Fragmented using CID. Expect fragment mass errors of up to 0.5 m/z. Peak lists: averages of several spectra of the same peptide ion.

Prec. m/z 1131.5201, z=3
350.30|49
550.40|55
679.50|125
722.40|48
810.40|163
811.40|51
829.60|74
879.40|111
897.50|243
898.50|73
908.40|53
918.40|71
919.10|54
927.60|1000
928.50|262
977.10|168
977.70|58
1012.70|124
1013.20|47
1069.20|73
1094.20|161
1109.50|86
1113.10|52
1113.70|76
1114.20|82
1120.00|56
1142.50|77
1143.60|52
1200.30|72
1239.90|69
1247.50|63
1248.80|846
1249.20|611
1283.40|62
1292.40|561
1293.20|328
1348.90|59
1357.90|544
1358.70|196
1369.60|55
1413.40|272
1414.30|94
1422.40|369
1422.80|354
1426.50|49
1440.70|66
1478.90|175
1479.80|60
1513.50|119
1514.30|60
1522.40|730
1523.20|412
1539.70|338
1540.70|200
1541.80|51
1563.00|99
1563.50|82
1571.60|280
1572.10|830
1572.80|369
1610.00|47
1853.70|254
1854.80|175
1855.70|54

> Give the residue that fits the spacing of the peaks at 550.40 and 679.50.
The residue matching the gap of 129.10 is glutamate (E), residue mass 129.04.

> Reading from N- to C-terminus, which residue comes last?
Arginine (R).

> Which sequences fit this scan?
IHVSLEMSPDFLAVPVGSHEDSHC(+57.02)IC(+57.02)GNER [firm, 99%]

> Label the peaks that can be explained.
ion	m/z
b3+	350.30
b5+	550.40
b6+	679.50
b7+	810.40
b7+ isotope	811.40
b8+	897.50
b8+ isotope	898.50
y7+	908.40
y16-H2O++	918.40
y16++	927.60
y17++	977.10
y18++	1012.70
y19++	1069.20
y29+++	1094.20
b10+	1109.50
y20++	1142.50
y21++	1200.30
y10+	1247.50
y22++	1248.80
y23++	1292.40
y24++	1357.90
b12+	1369.60
y25-H2O++ or y25-NH3++	1413.40
y25++	1422.40
b13+	1440.70
y26++	1478.90
y12+	1513.50
y12+ isotope	1514.30
y27++	1522.40
b14+	1539.70
b14+ isotope	1540.70
y28-NH3++	1563.50
y28++	1572.10
b29++	1610.00
y16+	1853.70
y16+ isotope	1854.80

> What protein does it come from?
Alpha-1-macroglobulin (A1m, Q63041), residues 838 to 867.